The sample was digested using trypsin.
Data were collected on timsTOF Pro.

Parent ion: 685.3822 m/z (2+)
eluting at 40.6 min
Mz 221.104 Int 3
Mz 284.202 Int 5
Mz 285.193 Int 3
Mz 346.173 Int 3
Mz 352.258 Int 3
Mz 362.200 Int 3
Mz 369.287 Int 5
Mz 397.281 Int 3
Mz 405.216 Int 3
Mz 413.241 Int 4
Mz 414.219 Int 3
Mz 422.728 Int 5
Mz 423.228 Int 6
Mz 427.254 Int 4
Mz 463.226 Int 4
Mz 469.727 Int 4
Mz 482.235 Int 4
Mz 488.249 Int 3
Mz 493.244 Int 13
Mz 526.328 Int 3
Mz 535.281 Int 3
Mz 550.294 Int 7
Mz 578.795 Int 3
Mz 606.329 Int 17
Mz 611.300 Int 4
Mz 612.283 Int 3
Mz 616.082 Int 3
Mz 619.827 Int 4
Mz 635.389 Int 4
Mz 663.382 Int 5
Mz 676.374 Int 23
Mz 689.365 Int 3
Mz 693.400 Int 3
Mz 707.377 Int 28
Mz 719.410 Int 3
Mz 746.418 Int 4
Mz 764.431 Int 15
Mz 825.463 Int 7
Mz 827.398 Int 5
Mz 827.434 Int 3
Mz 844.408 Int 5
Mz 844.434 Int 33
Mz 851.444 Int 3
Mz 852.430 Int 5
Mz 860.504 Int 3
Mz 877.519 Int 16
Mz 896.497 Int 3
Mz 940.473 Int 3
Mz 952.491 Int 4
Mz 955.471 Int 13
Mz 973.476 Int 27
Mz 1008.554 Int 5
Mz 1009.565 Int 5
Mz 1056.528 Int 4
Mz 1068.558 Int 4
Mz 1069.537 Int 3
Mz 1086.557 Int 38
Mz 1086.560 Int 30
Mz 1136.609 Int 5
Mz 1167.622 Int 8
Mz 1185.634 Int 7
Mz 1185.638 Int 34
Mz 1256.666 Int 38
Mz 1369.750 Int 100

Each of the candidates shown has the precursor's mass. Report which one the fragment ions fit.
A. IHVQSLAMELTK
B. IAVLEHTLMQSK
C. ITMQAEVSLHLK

Answer: B

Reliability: 0.99
Annotated peaks:
m/z 362.200: y3
m/z 369.287: a4
m/z 397.281: b4
m/z 413.241: int(AVLE)
m/z 493.244: y4
m/z 526.328: b5
m/z 606.329: y5
m/z 619.827: y11-H2O²⁺
m/z 635.389: a6
m/z 663.382: b6
m/z 676.374: precursor-H2O²⁺
m/z 689.365: y6-H2O
m/z 707.377: y6
m/z 746.418: b7-H2O
m/z 764.431: b7
m/z 844.434: y7
m/z 877.519: b8
m/z 955.471: y8-H2O
m/z 973.476: y8
m/z 1008.554: b9
m/z 1009.565: b9 13C
m/z 1068.558: y9-H2O
m/z 1069.537: y9-NH3
m/z 1086.560: y9
m/z 1136.609: b10
m/z 1167.622: y10-H2O
m/z 1185.634: y10
m/z 1256.666: y11
m/z 1369.750: precursor